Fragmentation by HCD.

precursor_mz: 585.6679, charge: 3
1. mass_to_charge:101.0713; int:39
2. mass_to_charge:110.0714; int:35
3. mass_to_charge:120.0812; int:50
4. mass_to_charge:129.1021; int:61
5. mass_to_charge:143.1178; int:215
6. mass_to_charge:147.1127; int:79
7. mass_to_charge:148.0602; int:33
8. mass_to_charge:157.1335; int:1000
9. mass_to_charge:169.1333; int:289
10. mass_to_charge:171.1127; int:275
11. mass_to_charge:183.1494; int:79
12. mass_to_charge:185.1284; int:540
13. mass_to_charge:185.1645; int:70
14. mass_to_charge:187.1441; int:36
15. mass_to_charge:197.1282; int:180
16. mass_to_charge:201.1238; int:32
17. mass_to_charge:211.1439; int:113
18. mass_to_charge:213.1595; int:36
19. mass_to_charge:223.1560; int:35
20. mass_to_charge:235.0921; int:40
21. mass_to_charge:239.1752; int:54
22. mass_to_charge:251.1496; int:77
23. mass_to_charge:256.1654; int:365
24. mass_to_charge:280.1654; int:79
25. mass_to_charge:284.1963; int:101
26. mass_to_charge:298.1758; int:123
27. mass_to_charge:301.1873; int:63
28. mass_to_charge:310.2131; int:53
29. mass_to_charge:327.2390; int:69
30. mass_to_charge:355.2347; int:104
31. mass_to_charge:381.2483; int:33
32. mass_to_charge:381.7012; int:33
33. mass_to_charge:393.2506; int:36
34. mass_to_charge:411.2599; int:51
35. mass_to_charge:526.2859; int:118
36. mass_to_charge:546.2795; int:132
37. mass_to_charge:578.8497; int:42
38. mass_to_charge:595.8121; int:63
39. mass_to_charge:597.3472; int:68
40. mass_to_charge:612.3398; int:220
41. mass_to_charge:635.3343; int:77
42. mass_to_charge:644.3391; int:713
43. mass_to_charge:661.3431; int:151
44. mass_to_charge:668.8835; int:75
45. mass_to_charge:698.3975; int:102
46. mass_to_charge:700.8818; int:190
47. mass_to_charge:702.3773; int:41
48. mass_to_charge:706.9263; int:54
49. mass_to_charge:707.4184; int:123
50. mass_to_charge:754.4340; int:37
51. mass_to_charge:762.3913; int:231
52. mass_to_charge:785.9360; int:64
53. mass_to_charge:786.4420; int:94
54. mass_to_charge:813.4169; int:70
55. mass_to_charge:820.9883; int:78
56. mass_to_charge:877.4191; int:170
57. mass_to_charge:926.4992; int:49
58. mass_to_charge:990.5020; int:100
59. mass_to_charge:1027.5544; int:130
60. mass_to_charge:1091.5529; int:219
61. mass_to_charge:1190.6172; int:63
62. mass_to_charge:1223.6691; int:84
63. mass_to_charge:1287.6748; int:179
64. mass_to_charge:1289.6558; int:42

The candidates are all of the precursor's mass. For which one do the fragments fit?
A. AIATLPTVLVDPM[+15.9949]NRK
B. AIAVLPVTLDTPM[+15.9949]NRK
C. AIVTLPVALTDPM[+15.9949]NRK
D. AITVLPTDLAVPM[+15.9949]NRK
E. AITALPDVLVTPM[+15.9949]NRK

AIAVLPVTLDTPM[+15.9949]NRK (B). How many b and y ions does each candidate match? 5 for A, 17 for B, 7 for C, 4 for D and 6 for E.

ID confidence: almost certain
Peak identities: y1-H2O at 129.1021; int. AV-CO at 143.1178; y1 at 147.1127; a2 at 157.1335; int. PV-CO at 169.1333; int. AV at 171.1127; int. LP-CO at 183.1494; b2 at 185.1284; int. VL-CO at 185.1645; int. PV at 197.1282; int. VT at 201.1238; int. LP at 211.1439; int. VL at 213.1595; b3 at 256.1654; int. PVT-H2O at 280.1654; int. IAV at 284.1963; int. PVT at 298.1758; int. VLP at 310.2131; a4 at 327.2390; b4 at 355.2347; int. AVLP at 381.2483; y6++ at 381.7012; int. LPVT at 411.2599; int. PVTLD at 526.2859; y9++ at 546.2795; y10++ at 595.8121; y5-CH4SO at 597.3472; y11-CH4SO++ at 612.3398; y11-H2O++ at 635.3343; y11++ at 644.3391; y5 at 661.3431; y12-CH4SO++ at 668.8835; y6-CH4SO at 698.3975; y12++ at 700.8818; y6 at 762.3913; y14++ at 785.9360; y14++ isotope at 786.4420; y7-CH4SO at 813.4169; y7 at 877.4191; y8-CH4SO at 926.4992; y8 at 990.5020; y9-CH4SO at 1027.5544; y9 at 1091.5529; y10 at 1190.6172; y11-CH4SO at 1223.6691; y11 at 1287.6748